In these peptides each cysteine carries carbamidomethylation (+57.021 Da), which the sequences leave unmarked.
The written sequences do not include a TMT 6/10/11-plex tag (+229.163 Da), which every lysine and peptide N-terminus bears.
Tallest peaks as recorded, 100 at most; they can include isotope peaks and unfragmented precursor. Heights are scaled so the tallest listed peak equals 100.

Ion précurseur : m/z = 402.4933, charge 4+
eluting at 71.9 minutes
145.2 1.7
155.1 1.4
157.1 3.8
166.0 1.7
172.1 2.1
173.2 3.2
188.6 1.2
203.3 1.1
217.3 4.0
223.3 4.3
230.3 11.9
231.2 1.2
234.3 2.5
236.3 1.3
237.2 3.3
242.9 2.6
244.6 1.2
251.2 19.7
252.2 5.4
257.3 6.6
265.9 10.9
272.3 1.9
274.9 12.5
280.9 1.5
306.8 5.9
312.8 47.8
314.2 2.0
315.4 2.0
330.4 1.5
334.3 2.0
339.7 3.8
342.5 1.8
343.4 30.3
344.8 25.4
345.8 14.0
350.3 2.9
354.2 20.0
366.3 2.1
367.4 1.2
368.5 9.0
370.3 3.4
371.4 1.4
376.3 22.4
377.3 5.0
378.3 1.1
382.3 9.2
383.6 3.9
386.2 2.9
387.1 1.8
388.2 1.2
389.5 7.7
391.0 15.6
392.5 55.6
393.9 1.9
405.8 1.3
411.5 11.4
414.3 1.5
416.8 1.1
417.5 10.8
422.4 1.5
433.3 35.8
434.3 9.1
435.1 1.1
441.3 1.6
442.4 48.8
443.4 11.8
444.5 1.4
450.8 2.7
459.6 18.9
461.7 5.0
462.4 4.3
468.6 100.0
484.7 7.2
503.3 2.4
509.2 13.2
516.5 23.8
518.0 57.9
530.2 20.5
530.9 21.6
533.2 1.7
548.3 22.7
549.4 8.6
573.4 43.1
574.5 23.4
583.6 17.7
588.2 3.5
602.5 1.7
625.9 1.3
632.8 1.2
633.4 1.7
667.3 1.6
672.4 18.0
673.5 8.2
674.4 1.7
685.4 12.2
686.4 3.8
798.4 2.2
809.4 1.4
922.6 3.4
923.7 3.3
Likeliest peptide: IVMVHLHDGK (confidence 99%)
Modified residues: only the fixed ones | Molecular formula: C67[13C]8H125N17[15N]2O17S | Theoretical neutral mass: 1605.9431 Da | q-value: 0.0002
Assigned peaks:
| m/z | ion |
|---|---|
| 376.3 | y1 |
| 433.3 | y2 |
| 217.3 | y2²⁺ |
| 548.3 | y3 |
| 274.9 | y3²⁺ |
| 685.4 | y4 |
| 798.4 | y5 |
| 468.6 | y6²⁺ |
| 312.8 | y6³⁺ |
| 518.0 | y7²⁺ |
| 583.6 | y8²⁺ |
| 442.4 | b2 |
| 573.4 | b3 |
| 672.4 | b4 |
| 922.6 | b6 |
| 461.7 | b6²⁺ |
| 354.2 | b7³⁺ |
| 392.5 | b8³⁺ |
| 411.5 | b9³⁺ |
| 391.0 | y5-H2O²⁺ |
| 343.4 | b1 or y4²⁺ |
| 530.2 | b7²⁺ or y3-H2O |
| 377.3 | y1 M+1 |
| 434.3 | y2 M+1 |
| 443.4 | b2 M+1 |
| 549.4 | y3 M+1 |
| 673.5 | b4 M+1 |
| 686.4 | y4 M+1 |

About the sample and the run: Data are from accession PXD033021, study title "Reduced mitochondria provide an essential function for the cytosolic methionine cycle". Source organism: Paratrimastix pyriformis. Recorded for this sample: material: cells; tmt channels: differential centrifugation subcellular fractions (LOPIT). Digestion: trypsin. Recorded with CID fragmentation (instrument: Orbitrap Fusion). Low-resolution MS/MS; allow 0.5 m/z on fragment masses.